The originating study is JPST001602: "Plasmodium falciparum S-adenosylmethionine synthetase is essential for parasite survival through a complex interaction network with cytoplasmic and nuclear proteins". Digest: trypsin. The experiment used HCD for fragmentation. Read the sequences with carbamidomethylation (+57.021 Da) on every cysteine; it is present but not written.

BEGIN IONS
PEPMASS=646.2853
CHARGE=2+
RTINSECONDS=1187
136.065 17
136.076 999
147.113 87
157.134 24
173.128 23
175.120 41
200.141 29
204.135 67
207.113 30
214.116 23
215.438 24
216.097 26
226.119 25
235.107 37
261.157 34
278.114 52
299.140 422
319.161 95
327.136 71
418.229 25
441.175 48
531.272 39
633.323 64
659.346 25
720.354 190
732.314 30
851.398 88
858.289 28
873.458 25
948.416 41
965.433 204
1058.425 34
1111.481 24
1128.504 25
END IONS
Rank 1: YYNMSTNVDGK
ID confidence: very strong
Modified residues: none
Formula: C55H82N14O20S
Precursor mass error: +0.8 ppm
Explained intensity: 84%
Neutral mass: 1290.556 Da
Matched peaks:
immonium Y 136.076
y1 147.113
y2 204.135
int TN 216.097
int YN 278.114
a2 299.140
y3 319.161
b2 327.136
y4 418.229
b3 441.175
y6 633.323
y7 720.354
y8 851.398
y9-NH3 948.416
y9 965.433
y10-NH3 1111.481
y10 1128.504